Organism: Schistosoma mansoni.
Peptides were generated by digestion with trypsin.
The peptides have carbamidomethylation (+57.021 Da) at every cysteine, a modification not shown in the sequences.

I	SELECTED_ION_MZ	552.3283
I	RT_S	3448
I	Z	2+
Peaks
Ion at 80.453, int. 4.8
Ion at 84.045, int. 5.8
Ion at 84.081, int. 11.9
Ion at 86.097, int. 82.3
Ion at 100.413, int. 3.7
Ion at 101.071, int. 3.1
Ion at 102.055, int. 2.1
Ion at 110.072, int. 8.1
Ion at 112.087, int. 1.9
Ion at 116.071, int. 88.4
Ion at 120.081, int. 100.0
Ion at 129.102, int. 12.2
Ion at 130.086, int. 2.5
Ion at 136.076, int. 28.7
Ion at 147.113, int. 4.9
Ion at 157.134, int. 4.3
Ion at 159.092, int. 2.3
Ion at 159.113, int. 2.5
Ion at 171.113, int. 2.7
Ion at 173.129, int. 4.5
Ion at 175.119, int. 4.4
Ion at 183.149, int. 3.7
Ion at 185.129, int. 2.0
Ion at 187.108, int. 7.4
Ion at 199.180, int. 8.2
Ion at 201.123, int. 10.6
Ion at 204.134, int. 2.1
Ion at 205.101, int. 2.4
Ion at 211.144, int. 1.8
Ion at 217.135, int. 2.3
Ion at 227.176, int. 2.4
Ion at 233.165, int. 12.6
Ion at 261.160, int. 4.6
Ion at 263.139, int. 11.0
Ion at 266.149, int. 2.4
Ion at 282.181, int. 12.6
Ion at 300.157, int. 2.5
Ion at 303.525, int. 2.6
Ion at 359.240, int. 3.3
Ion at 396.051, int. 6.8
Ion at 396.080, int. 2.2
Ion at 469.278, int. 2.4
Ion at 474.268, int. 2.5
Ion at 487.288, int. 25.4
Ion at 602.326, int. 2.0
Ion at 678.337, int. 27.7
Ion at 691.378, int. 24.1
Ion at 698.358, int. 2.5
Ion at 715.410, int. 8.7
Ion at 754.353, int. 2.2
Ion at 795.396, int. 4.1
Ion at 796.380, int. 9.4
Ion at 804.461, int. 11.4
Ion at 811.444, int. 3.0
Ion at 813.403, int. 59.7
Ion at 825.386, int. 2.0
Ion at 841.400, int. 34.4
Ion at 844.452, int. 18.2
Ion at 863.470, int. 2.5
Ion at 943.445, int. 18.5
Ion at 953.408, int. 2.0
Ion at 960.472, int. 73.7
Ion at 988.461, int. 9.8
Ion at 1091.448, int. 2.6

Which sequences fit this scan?
VSLIGFPSVGK [confident]

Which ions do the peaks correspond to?
imm K-17 = 84.081, imm L/I = 86.097, imm F = 120.081, y(1)-18 = 129.102, y(1)-17 = 130.086, y(1) = 147.113, a(2) = 159.113, b(2) = 187.108, y(2) = 204.134, b(3)-18 = 282.181, y(5)-18 = 469.278, y(5) = 487.288, y(7) = 691.378, y(8) = 804.461

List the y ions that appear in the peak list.
y1, y2, y5, y7 and y8.

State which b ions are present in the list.
b2.

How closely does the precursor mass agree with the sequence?
The mass error is +3.1 ppm, as the calculated m/z is 552.3266.

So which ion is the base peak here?
m/z 120.081 is labelled imm F, which refers to the immonium ion of phenylalanine.